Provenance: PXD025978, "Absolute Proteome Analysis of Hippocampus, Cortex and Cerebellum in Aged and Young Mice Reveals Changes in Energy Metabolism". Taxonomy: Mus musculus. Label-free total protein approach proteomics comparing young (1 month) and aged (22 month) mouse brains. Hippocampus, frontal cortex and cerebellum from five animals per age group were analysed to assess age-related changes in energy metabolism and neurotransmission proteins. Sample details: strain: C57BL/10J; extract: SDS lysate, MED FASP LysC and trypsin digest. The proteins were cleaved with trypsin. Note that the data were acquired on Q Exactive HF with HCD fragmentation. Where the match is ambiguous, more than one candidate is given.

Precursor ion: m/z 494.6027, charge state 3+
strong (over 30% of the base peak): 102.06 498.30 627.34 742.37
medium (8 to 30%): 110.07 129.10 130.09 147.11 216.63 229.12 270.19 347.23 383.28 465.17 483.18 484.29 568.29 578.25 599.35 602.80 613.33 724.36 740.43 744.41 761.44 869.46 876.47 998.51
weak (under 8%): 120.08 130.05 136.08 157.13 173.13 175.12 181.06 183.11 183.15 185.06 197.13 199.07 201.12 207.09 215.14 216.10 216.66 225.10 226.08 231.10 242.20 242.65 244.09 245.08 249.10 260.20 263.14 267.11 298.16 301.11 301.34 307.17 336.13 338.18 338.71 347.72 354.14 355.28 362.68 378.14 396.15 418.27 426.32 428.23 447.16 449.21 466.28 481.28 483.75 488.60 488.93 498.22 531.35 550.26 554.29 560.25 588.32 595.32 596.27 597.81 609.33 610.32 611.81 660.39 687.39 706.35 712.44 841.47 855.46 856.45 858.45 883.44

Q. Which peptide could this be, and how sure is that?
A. RILDEIEEHSIK
P(correct): 99%

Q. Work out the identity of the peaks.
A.
b5 627.34
b4 498.30
y6 742.37
immonium E 102.06
immonium H 110.07
y1 147.11
y5 613.33
b6 740.43
y1-NH3 130.09
y1-H2O 129.10
y3 347.23
a5 599.35
y6-H2O 724.36
y4 484.29
b10-H2O^2+ 602.80
b8 998.51
b3 383.28
b7 869.46
b9^2+ 568.29
b2 270.19
internal EEHS 483.18
internal HS 225.10
b10^2+ 611.81
internal SI 201.12
y6-H2O^2+ 362.68
y7 855.46
y5-H2O^2+ 298.16
y5-H2O 595.32
internal EEH 396.15
internal EHS 354.14
internal EH 267.11
internal EEH-H2O 378.14
y4^2+ 242.65
y10-H2O^2+ 597.81
y4-H2O 466.28
internal DE 245.08
b4-NH3 481.28
y2 260.20
internal EHS-H2O 336.13
a7 841.47
internal EH-H2O 249.10
internal HSI 338.18
y7^2+ 428.23
b5-NH3 610.32
y8-H2O^2+ 483.75
internal SI-H2O 183.11
a3 355.28
y5^2+ 307.17
internal SI-CO 173.13
y9^2+ 550.26
parent-NH3^3+ 488.93
a6 712.44
b5-H2O 609.33
parent-H2O^3+ 488.60
internal HS-H2O 207.09
a2 242.20
Probable co-eluting peptide: IDTEIASLK [z=2] - b2 229.12, y4 418.27, y5 531.35, y6 660.39, y7 761.44, y8 876.47